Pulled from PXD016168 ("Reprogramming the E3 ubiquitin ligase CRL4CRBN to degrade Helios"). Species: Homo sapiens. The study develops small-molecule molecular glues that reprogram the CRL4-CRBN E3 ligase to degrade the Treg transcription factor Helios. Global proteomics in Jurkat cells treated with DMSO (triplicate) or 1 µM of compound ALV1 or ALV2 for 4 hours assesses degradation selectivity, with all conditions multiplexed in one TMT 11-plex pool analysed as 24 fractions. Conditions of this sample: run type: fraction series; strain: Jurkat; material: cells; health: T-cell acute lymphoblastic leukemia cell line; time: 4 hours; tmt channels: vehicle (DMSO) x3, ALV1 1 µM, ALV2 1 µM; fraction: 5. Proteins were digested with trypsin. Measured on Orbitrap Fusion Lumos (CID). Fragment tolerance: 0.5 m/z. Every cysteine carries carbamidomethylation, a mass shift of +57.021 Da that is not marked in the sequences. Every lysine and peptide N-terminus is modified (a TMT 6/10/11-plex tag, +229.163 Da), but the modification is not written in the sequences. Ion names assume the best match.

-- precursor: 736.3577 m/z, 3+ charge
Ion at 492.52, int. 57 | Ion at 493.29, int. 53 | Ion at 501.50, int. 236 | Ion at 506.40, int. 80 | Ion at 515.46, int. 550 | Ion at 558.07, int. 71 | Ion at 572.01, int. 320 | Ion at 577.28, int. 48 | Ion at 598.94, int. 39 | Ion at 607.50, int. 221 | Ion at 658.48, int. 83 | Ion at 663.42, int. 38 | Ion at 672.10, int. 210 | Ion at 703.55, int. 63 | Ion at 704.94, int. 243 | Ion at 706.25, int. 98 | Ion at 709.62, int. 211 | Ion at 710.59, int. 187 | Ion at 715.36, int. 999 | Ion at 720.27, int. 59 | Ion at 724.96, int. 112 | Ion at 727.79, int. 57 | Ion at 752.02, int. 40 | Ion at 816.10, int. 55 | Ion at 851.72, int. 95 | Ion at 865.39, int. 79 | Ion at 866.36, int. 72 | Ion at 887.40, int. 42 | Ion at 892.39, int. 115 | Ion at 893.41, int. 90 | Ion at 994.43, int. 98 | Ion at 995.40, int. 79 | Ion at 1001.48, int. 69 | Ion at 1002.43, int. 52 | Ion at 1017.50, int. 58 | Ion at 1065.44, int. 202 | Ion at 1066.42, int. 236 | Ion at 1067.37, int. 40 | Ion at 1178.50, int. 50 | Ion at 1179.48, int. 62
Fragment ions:
y5	577.28
y7	865.39
y8	994.43
y9	1065.44
y10	1178.50
y11 2+	658.48
y12 2+	715.36
b6	892.39
b7 2+	515.46
b8 2+	572.01
b9 2+	607.50
b10 2+	672.10
b11 2+	752.02
b12 2+	816.10
b13 2+	851.72
b14 2+	887.40
a7	1001.48
y8 isotope	995.40
Plausible peptides:
  LSCTSNHLAECQAAM(+15.99)LR [very high, 99%]
Elemental formula: C86[13C]4H152N27[15N]O30S3
Theoretical neutral mass: 2206.0496 Da
Share of listed intensity explained: 60%
Cleavages seen: 10 of 16
Precursor neutral mass: 2206.051 Da